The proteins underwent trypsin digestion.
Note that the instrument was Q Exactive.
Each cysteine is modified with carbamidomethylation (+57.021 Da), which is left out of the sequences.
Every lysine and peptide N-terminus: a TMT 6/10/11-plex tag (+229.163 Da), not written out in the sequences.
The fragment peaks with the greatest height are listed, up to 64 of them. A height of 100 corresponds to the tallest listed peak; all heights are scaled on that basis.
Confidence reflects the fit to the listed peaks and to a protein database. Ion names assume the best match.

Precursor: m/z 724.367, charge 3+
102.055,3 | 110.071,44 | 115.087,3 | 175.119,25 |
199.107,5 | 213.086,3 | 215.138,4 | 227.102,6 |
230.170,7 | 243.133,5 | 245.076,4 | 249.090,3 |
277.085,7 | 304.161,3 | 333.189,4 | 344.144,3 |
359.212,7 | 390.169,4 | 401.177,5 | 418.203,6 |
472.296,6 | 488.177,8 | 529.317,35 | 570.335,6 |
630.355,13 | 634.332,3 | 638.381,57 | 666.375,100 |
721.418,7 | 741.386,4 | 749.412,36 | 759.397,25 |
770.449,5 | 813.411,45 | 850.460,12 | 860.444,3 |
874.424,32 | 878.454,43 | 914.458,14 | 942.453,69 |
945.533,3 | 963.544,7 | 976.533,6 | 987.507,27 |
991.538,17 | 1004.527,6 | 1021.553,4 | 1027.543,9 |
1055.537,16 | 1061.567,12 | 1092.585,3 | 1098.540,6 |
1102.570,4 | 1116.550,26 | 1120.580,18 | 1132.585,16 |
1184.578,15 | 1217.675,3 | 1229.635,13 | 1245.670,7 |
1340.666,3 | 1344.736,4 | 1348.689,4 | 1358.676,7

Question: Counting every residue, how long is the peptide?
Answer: Peptide length = 16 residues.

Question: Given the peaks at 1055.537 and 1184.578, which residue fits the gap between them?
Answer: The gap is 129.041, which matches glutamate (E), residue mass 129.043.

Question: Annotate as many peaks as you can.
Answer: 175.119 -> y1 | 304.161 -> y2 | 418.203 -> y3 | 630.355 -> y5 | 759.397 -> y6 | 874.424 -> y7 | 987.507 -> y8 | 1116.550 -> y9 | 1229.635 -> y10 | 1358.676 -> y11 | 359.212 -> b1 | 472.296 -> b2 | 529.317 -> b3 | 666.375 -> b4 | 813.411 -> b5 | 942.453 -> b6 | 1055.537 -> b7 | 1184.578 -> b8 | 401.177 -> y3-NH3 | 741.386 -> y6-H2O | 1098.540 -> y9-H2O | 1340.666 -> y11-H2O | 749.412 -> b5-CH4SO | 878.454 -> b6-CH4SO | 991.538 -> b7-CH4SO | 1120.580 -> b8-CH4SO | 1348.689 -> b10-CH4SO | 638.381 -> a4 | 914.458 -> a6 | 1027.543 -> a7 | 215.138 -> EL-CO internal | 243.133 -> EL internal | 245.076 -> DE internal | 249.090 -> M(+15.99)E-CO internal | 277.085 -> M(+15.99)E internal | 344.144 -> DEV internal | 390.169 -> M(+15.99)EL internal | 102.055 -> imm(E) | 110.071 -> imm(H) | 230.170 -> tag ion

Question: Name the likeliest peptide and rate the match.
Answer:
* ELGHM(+15.99)ELEIDEVLNER (99%)

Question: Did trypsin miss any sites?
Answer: It has none.